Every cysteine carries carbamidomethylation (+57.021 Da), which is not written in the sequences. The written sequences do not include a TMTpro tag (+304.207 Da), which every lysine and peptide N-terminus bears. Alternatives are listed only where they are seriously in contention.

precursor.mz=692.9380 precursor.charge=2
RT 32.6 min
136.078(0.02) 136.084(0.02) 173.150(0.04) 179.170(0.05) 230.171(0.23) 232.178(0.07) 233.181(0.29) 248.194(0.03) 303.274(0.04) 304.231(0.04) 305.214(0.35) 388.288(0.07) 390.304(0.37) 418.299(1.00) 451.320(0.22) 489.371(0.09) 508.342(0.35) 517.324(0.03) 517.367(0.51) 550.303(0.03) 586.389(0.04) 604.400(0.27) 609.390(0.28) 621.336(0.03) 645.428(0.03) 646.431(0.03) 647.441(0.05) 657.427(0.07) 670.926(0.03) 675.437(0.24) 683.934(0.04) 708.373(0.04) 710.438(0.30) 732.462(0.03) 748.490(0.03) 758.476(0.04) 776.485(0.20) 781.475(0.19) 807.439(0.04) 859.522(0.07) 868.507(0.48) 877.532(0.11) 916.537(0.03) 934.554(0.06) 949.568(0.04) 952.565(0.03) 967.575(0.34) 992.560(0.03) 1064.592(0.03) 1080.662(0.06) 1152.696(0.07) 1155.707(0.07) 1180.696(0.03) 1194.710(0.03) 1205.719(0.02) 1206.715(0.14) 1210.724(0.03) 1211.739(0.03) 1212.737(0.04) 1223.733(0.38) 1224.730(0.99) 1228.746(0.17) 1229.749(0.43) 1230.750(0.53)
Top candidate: LVSATTGK (0.99)
PTMs: only the fixed ones
Share of listed intensity explained: 57%
From protein: Angio-associated migratory cell protein (AAMP, Q13685)
Residues the ladder does not order: none
Peak annotations: 451.32 y1; 508.34 y2; 609.39 y3; 710.44 y4; 781.48 y5; 868.51 y6; 967.58 y7; 418.30 b1; 517.37 b2; 604.40 b3; 675.44 b4; 776.49 b5; 877.53 b6; 934.55 b7; 949.57 y7-H2O; 586.39 b3-H2O; 657.43 b4-H2O; 758.48 b5-H2O; 859.52 b6-H2O; 916.54 b7-H2O; 390.30 a1; 489.37 a2; 647.44 a4; 748.49 a5; 683.93 parent-H2O++; 305.21 whole tag

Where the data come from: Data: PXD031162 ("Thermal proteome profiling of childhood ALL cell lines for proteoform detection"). Species sampled: Homo sapiens. Experimental condition: material: cells; health: childhood B cell precursor acute lymphoblastic leukemia; extract: soluble protein after heat treatment; fraction: 56. For digestion, trypsin was used. MS/MS on Q Exactive HF, fragmentation by HCD.